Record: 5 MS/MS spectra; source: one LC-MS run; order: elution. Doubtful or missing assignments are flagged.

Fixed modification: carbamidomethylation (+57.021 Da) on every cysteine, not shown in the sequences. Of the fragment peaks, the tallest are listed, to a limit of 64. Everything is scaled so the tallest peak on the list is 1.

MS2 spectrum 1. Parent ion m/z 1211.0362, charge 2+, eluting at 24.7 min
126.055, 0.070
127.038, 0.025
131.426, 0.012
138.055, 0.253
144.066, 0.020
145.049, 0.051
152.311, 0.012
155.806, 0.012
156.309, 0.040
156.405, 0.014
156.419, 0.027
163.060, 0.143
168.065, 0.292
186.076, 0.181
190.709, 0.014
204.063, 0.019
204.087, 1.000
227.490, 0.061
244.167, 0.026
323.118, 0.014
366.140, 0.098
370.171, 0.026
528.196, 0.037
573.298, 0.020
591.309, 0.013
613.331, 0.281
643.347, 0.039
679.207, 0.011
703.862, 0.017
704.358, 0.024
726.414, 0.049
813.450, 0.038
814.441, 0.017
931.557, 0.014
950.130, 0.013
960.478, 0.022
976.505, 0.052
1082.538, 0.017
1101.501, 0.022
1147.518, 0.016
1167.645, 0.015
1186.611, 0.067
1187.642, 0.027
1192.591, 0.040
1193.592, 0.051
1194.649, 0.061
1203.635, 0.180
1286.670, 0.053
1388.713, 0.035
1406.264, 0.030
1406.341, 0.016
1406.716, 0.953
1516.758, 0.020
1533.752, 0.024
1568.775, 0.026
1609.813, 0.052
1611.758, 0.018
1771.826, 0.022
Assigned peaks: y2+ 244.17 | y6+ 613.33 | y7+ 726.41 | y8+ 813.45 | y9+ 976.51 | b5+ 591.31 | b9+ 960.48 | b5-H2O+ 573.30 | oxonium HexNAc fragment 138.06 | oxonium HexNAc fragment 144.07 | oxonium HexNAc-2H2O 168.07 | oxonium HexNAc-H2O 186.08 | oxonium HexNAc 204.09 | oxonium HexHexNAc 366.14 | oxonium Hex2HexNAc 528.20 | Y1++ 703.86 | Y0+ 1203.64 | Y1+ 1406.72 | Y2+ 1609.81 | Y3+ 1771.83 | int PSGQ 370.17 | Y1++ 13C 704.36
Best candidate: LN(HexNAc2Hex5)YSLPSGQPK with an M+1 precursor
Confidence: 90%
Also possible: none

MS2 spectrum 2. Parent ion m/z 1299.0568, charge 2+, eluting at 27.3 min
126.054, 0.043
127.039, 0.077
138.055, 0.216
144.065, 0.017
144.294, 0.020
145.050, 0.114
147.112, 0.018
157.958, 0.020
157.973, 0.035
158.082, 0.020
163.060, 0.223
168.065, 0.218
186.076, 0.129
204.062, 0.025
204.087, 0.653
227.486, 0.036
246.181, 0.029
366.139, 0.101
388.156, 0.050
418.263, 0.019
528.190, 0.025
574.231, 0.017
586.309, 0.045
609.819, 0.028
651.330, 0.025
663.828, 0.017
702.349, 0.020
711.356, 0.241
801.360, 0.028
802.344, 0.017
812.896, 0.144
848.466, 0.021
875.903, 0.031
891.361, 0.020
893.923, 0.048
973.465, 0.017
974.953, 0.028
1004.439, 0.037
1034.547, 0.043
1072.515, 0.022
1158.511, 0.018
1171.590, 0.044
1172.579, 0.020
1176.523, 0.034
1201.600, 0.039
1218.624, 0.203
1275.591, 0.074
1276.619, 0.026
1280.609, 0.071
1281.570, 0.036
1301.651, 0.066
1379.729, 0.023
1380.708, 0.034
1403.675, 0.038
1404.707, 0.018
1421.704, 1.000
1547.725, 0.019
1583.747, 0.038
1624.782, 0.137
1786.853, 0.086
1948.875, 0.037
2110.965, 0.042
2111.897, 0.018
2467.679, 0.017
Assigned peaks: y1+ 147.11 | y2+ 246.18 | y4+ 418.26 | b3+ 388.16 | b4+ 574.23 | b6+ 801.36 | b8+ 973.47 | b9+ 1072.52 | oxonium HexNAc fragment 138.06 | oxonium HexNAc fragment 144.07 | oxonium HexNAc-2H2O 168.07 | oxonium HexNAc-H2O 186.08 | oxonium HexNAc 204.09 | oxonium HexHexNAc 366.14 | oxonium Hex2HexNAc 528.19 | Y0++ 609.82 | Y1++ 711.36 | Y2++ 812.90 | Y3++ 893.92 | Y4++ 974.95 | Y0+ 1218.62 | Y1+ 1421.70 | Y2+ 1624.78 | Y3+ 1786.85 | Y4+ 1948.88 | Y5+ 2110.97
Best candidate: SYHWN(HexNAc2Hex6)ITAVK
Confidence: 90%
Also possible: none

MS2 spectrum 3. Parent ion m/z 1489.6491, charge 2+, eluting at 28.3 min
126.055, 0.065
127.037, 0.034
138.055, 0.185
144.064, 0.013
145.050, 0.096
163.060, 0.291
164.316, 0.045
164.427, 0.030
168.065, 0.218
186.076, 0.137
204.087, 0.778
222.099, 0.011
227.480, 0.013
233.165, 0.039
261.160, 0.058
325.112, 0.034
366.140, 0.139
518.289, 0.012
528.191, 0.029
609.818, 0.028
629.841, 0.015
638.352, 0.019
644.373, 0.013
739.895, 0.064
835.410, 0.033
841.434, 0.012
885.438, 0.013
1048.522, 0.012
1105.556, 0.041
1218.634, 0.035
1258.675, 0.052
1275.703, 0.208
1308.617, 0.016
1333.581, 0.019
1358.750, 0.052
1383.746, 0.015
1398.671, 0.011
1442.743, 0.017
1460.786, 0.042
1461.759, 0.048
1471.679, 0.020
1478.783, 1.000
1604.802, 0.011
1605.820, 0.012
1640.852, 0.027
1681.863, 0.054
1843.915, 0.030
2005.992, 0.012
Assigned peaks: y5+ 518.29 | b2+ 261.16 | b6+ 644.37 | y9-NH3+ 885.44 | a2+ 233.17 | oxonium HexNAc fragment 138.06 | oxonium HexNAc fragment 144.06 | oxonium HexNAc-2H2O 168.07 | oxonium HexNAc-H2O 186.08 | oxonium HexNAc 204.09 | oxonium HexHexNAc 366.14 | oxonium Hex2HexNAc 528.19 | Y0++ 638.35 | Y1++ 739.90 | Y2++ 841.43 | Y0+ 1275.70 | Y1+ 1478.78 | Y2+ 1681.86 | Y3+ 1843.92 | Y4+ 2005.99
Best candidate: IFIGNVN(HexNAc2Hex8)NSGLK
Confidence: 90%
Also possible: none

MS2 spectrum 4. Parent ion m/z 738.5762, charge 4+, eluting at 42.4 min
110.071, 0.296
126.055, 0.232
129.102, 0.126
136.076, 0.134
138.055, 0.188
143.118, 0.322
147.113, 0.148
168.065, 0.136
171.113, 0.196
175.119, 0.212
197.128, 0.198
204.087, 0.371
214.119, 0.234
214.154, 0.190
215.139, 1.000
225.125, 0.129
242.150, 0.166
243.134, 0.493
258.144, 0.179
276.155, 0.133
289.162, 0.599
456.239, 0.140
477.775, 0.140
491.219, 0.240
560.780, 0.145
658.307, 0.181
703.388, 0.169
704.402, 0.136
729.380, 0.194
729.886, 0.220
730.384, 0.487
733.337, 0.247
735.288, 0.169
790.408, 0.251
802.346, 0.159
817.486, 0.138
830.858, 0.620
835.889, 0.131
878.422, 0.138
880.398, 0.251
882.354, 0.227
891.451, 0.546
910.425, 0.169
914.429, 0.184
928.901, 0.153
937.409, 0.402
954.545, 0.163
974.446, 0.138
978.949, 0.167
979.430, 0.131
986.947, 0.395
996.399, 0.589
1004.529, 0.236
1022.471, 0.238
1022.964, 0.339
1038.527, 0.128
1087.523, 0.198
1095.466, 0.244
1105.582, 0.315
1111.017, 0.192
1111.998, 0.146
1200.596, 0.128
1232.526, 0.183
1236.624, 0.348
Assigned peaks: none made
Best candidate: no reliable match

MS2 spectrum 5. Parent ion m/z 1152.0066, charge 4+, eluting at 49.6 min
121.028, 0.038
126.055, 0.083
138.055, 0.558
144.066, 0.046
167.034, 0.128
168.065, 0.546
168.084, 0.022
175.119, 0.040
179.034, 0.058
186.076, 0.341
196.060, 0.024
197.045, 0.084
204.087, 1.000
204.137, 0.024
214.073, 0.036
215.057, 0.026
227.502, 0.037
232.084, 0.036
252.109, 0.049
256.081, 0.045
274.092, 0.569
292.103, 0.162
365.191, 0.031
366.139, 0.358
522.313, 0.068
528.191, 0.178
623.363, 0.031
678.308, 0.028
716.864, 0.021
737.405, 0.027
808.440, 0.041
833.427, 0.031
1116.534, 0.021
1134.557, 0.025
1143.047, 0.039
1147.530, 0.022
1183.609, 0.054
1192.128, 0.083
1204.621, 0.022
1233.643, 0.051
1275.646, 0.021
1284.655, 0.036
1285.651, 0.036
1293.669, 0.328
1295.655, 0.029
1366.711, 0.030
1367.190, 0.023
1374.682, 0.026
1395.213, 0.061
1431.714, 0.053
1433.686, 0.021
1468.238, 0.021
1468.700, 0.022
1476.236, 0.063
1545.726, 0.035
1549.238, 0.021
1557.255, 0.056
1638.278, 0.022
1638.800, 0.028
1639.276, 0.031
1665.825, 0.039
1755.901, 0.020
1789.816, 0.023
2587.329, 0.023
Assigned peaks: y1+ 175.12 | y4+ 522.31 | y5+ 623.36 | y6+ 737.41 | y7+ 808.44 | b12+ 1204.62 | oxonium HexNAc fragment 138.06 | oxonium HexNAc fragment 144.07 | oxonium HexNAc-2H2O 168.07 | oxonium HexNAc-H2O 186.08 | oxonium HexNAc 204.09 | oxonium NeuAc-H2O 274.09 | oxonium NeuAc 292.10 | oxonium HexHexNAc 366.14 | oxonium Hex2HexNAc 528.19 | Y0++ 1192.13 | Y1++ 1293.67 | Y2++ 1395.21 | Y2+Fuc++ 1468.24 | Y3++ 1476.24 | Y4++ 1557.26 | Y5++ 1638.28
Best candidate: LGLSFNSISAVDNGSLANTPHLR with an N-glycan of about 2222 Da, composition not settled
Confidence: 90%
Also possible: none

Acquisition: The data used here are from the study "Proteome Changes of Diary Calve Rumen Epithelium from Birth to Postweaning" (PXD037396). In terms of species, the sample is from Bos taurus. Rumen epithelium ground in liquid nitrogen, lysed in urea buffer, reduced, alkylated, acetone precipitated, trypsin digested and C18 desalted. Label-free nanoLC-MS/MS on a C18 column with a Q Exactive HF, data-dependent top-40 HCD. Recorded for this sample: strain: Holstein; material: rumen epithelium. The sample was digested using trypsin. Fragmentation was carried out by HCD, with Q Exactive HF as the instrument.